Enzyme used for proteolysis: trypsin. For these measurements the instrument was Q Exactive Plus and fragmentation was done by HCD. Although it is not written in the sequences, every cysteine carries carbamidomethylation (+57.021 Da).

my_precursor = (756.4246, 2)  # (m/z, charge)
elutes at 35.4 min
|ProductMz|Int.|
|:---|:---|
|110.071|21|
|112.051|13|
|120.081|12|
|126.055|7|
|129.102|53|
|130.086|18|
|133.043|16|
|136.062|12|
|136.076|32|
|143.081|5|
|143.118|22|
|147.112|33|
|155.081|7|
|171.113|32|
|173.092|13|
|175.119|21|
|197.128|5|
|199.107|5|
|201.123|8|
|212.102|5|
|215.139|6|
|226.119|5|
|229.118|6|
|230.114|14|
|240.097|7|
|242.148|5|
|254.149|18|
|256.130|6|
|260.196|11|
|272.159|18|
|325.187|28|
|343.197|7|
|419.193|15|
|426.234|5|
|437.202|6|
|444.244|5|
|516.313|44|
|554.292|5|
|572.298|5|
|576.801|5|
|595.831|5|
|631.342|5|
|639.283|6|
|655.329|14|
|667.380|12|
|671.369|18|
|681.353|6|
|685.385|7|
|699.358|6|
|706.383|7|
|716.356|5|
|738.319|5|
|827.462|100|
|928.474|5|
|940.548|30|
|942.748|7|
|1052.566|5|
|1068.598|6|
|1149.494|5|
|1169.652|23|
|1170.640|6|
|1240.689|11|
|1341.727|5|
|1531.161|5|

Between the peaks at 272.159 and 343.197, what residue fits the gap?
Delta = 71.038; match: alanine (A) (residue mass 71.037).

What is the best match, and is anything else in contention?
1. AVTATQLPVDGPSKK, probability 99%

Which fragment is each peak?
147.112 -> y1, 516.313 -> y5, 631.342 -> y6, 827.462 -> y8, 940.548 -> y9, 1068.598 -> y10, 1169.652 -> y11, 1240.689 -> y12, 1341.727 -> y13, 671.369 -> y13^2, 171.113 -> b2, 272.159 -> b3, 343.197 -> b4, 444.244 -> b5, 572.298 -> b6, 685.385 -> b7, 129.102 -> y1-H2O, 130.086 -> y1-NH3, 254.149 -> b3-H2O, 325.187 -> b4-H2O, 426.234 -> b5-H2O, 554.292 -> b6-H2O, 667.380 -> b7-H2O, 143.118 -> a2, 155.081 -> int(GP), 173.092 -> int(TA), 197.128 -> int(PV), 201.123 -> int(VT), 212.102 -> int(TQ-H2O), 230.114 -> int(TQ), 242.148 -> int(QL)

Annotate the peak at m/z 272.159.
What appears at m/z 272.159 is b3, namely the first 3 residues (AVT), charge 1+.

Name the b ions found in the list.
b2, b3, b4, b5, b6 and b7.

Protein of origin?
Glyceraldehyde-3-phosphate dehydrogenase 1 (GAP1, P53429, Giardia intestinalis), residues 180 to 194; the same sequence is also encoded elsewhere (other genes: 2).

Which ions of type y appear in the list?
y1, y5, y6, y8, y9, y10, y11, y12 and y13.